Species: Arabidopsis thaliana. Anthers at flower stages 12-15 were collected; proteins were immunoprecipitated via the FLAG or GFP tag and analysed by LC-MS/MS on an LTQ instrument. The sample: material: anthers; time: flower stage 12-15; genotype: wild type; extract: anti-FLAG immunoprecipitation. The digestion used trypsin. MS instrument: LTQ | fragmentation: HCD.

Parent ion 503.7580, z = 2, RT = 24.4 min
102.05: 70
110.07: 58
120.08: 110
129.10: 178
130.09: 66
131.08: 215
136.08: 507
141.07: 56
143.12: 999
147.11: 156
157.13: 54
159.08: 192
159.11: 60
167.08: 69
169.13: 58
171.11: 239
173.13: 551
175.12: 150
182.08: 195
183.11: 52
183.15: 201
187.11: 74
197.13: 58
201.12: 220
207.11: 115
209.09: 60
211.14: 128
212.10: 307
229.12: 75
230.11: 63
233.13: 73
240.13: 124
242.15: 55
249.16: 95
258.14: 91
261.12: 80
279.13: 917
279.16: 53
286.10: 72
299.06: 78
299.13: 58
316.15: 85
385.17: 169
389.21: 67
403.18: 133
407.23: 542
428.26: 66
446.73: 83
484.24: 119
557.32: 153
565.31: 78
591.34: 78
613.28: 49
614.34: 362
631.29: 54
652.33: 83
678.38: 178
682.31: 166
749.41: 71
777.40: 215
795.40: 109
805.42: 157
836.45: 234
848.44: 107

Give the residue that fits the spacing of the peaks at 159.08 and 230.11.
Difference 71.03, in line with alanine (A) (residue mass 71.04).

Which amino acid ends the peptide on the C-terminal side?
R, that is, arginine.

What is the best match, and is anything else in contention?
{"ASAYGPVWR": "99%"}

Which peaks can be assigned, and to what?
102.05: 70 [?]
110.07: 58 [?]
120.08: 110 [?]
129.10: 178 [?]
130.09: 66 [?]
131.08: 215 [a2]
136.08: 507 [imm Y]
141.07: 56 [b2-H2O]
143.12: 999 [?]
147.11: 156 [?]
157.13: 54 [?]
159.08: 192 [b2]
159.11: 60 [?]
167.08: 69 [?]
169.13: 58 [?]
171.11: 239 [?]
173.13: 551 [?]
175.12: 150 [y1]
182.08: 195 [?]
183.11: 52 [?]
183.15: 201 [?]
187.11: 74 [?]
197.13: 58 [?]
201.12: 220 [?]
207.11: 115 [?]
209.09: 60 [?]
211.14: 128 [?]
212.10: 307 [b3-H2O]
229.12: 75 [?]
230.11: 63 [b3]
233.13: 73 [?]
240.13: 124 [?]
242.15: 55 [?]
249.16: 95 [?]
258.14: 91 [?]
261.12: 80 [?]
279.13: 917 [?]
279.16: 53 [y4++]
286.10: 72 [?]
299.06: 78 [?]
299.13: 58 [?]
316.15: 85 [?]
385.17: 169 [?]
389.21: 67 [?]
403.18: 133 [?]
407.23: 542 [?]
428.26: 66 [?]
446.73: 83 [?]
484.24: 119 [?]
557.32: 153 [y4]
565.31: 78 [?]
591.34: 78 [?]
613.28: 49 [?]
614.34: 362 [y5]
631.29: 54 [?]
652.33: 83 [?]
678.38: 178 [?]
682.31: 166 [?]
749.41: 71 [?]
777.40: 215 [y6]
795.40: 109 [?]
805.42: 157 [?]
836.45: 234 [?]
848.44: 107 [y7]

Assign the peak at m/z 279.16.
mz=279.16; ion=y4++; description=the last 4 residues (PVWR), charge 2+